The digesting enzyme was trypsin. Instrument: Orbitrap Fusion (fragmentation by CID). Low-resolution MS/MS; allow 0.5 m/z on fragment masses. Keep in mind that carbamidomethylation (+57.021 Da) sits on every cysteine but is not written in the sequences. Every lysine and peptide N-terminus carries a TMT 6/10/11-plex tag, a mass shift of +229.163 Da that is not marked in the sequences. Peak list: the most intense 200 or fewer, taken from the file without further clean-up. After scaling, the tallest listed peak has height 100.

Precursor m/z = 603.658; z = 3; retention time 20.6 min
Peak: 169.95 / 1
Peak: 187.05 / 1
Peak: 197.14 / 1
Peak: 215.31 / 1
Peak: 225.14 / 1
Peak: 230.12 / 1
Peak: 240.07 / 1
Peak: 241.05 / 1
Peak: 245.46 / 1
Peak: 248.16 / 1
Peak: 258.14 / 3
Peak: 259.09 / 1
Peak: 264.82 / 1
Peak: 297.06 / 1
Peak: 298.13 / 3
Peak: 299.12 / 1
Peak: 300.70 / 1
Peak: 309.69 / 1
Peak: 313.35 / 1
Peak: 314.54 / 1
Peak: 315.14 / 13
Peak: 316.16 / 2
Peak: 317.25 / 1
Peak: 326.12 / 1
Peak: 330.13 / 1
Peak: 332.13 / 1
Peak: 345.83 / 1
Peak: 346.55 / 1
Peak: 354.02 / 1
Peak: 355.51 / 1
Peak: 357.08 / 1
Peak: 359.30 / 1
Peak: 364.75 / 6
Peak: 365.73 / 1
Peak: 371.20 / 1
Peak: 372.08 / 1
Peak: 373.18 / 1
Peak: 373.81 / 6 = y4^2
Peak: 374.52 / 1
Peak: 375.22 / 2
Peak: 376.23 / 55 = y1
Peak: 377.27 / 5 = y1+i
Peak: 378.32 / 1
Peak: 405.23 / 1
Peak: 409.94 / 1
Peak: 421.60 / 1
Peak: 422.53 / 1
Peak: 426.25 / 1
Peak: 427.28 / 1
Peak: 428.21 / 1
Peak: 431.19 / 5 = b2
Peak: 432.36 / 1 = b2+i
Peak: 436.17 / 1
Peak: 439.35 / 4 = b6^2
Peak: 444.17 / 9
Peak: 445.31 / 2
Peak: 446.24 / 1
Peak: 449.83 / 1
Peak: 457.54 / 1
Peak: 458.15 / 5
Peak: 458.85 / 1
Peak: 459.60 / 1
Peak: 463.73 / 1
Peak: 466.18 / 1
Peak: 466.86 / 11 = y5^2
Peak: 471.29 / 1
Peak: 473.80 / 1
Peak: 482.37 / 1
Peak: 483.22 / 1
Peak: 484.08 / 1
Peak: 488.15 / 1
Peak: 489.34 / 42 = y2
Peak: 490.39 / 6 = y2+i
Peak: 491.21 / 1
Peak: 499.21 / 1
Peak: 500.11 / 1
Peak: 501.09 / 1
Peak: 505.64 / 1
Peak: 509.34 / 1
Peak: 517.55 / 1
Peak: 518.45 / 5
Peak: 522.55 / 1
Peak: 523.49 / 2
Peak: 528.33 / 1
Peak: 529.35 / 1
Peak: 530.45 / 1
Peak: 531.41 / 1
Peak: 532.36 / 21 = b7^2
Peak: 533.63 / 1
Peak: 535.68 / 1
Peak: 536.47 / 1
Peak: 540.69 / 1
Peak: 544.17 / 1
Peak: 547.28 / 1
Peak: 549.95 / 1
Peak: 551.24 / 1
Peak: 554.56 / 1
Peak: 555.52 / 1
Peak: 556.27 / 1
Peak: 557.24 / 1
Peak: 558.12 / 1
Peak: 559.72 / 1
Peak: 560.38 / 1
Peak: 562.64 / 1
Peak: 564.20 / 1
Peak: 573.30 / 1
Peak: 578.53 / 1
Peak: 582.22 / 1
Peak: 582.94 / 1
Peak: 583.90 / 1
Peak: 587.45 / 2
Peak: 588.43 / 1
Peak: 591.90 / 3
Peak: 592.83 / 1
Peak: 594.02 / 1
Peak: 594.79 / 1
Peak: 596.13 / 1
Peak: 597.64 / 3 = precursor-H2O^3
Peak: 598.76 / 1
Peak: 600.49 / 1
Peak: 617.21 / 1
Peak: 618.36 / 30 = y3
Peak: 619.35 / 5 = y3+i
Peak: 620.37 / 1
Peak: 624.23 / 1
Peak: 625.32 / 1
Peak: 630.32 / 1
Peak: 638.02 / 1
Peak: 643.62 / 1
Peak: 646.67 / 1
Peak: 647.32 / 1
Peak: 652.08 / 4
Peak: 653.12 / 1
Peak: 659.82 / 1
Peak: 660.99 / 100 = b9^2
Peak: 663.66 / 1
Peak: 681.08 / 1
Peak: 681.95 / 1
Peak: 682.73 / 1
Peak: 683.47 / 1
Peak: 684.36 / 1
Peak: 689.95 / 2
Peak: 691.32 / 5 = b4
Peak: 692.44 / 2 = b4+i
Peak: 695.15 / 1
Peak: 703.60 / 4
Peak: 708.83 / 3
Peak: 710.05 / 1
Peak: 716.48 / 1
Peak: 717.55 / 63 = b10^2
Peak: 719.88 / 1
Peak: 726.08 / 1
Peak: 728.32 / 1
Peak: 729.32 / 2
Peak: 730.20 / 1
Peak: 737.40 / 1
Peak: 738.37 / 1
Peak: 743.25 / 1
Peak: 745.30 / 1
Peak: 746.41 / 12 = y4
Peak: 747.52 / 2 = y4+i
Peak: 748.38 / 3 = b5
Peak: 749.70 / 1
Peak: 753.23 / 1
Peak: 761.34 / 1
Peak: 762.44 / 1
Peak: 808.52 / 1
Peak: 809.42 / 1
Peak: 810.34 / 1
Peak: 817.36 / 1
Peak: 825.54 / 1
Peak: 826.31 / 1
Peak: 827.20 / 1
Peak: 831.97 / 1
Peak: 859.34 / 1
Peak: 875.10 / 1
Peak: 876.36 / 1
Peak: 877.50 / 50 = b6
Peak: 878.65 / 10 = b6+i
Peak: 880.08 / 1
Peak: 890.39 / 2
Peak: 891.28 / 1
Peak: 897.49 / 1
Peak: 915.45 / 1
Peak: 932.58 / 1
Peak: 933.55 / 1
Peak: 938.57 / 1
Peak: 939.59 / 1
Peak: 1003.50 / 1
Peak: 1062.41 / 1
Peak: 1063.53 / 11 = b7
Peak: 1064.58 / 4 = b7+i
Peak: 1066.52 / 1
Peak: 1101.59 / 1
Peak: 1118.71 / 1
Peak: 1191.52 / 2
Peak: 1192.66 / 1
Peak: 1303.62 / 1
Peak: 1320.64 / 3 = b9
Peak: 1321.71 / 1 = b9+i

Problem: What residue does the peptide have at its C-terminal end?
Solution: Lysine (K)

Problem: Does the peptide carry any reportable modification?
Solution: No reportable modification.

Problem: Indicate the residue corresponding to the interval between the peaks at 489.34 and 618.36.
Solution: That is a gap of 129.02, so it matches glutamate (E) (residue mass 129.04).

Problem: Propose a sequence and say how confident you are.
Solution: SNPYGEWQEIK
ID confidence: secure, 99%